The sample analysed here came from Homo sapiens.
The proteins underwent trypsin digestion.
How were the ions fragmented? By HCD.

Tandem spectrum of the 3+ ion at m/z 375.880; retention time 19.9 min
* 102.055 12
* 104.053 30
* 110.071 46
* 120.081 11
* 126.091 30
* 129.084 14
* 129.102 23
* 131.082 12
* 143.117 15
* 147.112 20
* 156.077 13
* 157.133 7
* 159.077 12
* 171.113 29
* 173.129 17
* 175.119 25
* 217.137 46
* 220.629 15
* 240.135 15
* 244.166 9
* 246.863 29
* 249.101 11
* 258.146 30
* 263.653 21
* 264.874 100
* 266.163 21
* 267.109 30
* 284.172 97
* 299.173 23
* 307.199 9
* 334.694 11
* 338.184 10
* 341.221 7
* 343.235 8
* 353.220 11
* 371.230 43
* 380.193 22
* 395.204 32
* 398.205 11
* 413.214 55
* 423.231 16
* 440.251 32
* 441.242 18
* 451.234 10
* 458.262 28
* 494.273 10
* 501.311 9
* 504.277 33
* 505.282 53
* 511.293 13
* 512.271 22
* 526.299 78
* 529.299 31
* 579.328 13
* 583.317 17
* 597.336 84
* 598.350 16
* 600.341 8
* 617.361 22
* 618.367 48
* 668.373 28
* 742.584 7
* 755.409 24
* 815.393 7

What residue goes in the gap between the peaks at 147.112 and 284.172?
Gap 137.060: histidine (H), residue mass 137.059.

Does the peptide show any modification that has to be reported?
Yes. On the peptide: acetylation on the N-terminus.

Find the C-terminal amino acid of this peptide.
Lysine, symbol K.

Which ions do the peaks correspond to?
284.172 [y2]; 597.336 [y5]; 526.299 [y4]; 413.214 [y3]; 110.071 [Imm-H]; 371.230 [b3]; 440.251 [b4-18]; 395.204 [y3-18]; 529.299 [b5]; 267.109 [int. EH]; 258.146 [b2]; 171.113 [b1]; 668.373 [y6]; 458.262 [b4]; 755.409 [y7]; 129.102 [y1-18]; 299.173 [y5^2]; 512.271 [b5-17]; 380.193 [int. LEH]; 263.653 [y4^2]; 266.163 [y2-18]; 147.112 [y1]; 583.317 [b6-17]; 143.117 [a1]; 220.629 [b4-18^2]; 240.135 [b2-18]; 579.328 [y5-18]; 511.293 [b5-18]; 102.055 [Imm-E]; 131.082 [int. SA-28]; 159.077 [int. SA]; 249.101 [int. EH-18]; 334.694 [y6^2]; 353.220 [b3-18]; 451.234 [int. ALEH]; 343.235 [a3]; 600.341 [b6]

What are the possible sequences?
(ac)-KSISAALEHK 0.99

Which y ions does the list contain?
y1, y2, y3, y4, y5, y6 and y7.

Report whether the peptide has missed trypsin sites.
1 altogether: after K1.